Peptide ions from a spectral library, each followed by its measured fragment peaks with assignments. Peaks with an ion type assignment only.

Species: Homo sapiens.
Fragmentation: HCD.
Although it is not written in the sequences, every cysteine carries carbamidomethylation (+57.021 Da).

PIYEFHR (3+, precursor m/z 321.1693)
110.072 18.4 <immonium H>
112.087 2.8 <immonium R-17>
120.081 39.0 <immonium F>
136.076 100.0 <immonium Y>
156.593 11.3 <y2^2>
158.093 5.6 <y1-17>
175.120 53.7 <y1>
183.150 53.1 <a2>
211.145 23.6 <b2>
230.128 11.3 <y3^2>
257.140 3.1 <FH-28 internal>
265.119 25.8 <YE-28 internal>
285.136 6.8 <FH internal>
285.644 9.9 <y4-18^2>
293.114 18.4 <YE internal>
294.166 4.5 <y2-18>
295.150 7.9 <y2-17>
312.179 42.3 <y2>
367.665 4.4 <y5-17^2>
374.209 9.9 <b3>
376.181 18.5 <y5^2>
396.167 3.5 <EFH-18 internal>
406.199 2.6 <IYE internal>
414.179 3.2 <EFH internal>
432.724 3.0 <y6^2>
442.220 4.2 <y3-17>
459.248 74.0 <y3>
503.251 4.9 <b4>
570.280 13.9 <y4-18>
588.291 87.5 <y4>
733.345 4.4 <y5-18>
734.335 6.0 <y5-17>
751.354 66.8 <y5>
How sure: 99%

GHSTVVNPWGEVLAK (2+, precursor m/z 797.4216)
110.072 26.7 <immonium H>
129.102 38.5 <y1-18>
130.087 6.0 <y1-17>
147.113 20.1 <y1>
159.092 5.8 <immonium W>
167.093 21.5 <a2>
195.088 100.0 <b2>
201.124 10.8 <y2-17>
218.150 16.0 <y2>
264.109 13.0 <b3-18>
282.119 30.0 <b3>
331.233 12.8 <y3>
365.154 19.9 <b4-18>
383.169 15.1 <b4>
430.303 11.2 <y4>
454.244 9.9 <a5>
464.227 27.7 <b5-18>
470.204 12.7 <PWGE internal>
482.237 24.4 <b5>
563.297 10.1 <b6-18>
569.269 5.9 <PWGEV internal>
581.304 16.9 <b6>
616.371 18.1 <y6>
695.356 22.5 <b7>
788.413 14.2 <prec-18^2>
899.500 63.9 <y8>
1013.544 39.2 <y9>
1112.615 39.6 <y10>
1211.681 19.6 <y11>
1312.729 22.6 <y12>
1399.767 36.8 <y13>
How sure: 99%